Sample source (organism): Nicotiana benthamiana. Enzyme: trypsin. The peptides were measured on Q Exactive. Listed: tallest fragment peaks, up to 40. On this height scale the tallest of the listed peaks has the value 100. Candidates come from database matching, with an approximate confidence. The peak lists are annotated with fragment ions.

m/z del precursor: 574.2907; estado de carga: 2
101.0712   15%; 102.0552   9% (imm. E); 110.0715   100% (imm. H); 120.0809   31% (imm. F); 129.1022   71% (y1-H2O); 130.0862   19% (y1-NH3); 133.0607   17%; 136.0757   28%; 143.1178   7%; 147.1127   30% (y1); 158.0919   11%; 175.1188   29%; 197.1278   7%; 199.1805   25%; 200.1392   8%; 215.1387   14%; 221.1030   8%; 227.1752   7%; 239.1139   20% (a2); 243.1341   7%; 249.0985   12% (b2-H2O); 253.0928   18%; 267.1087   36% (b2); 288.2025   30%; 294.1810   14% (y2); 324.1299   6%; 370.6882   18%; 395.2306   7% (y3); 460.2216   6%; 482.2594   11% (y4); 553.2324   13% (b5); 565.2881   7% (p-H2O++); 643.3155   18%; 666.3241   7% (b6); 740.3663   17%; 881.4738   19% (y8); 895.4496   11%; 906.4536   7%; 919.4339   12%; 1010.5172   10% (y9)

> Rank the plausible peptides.
HETANISTFK, probability 99%

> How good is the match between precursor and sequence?
Theory gives m/z 574.2907; the error is then -0.1 ppm.

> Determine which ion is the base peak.
Peak m/z 110.0715 -> imm. H: the immonium ion of histidine.

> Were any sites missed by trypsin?
Zero missed sites.

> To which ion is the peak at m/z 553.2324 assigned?
At m/z 553.2324: b5, corresponding to the first 5 residues (HETAN), charge 1+.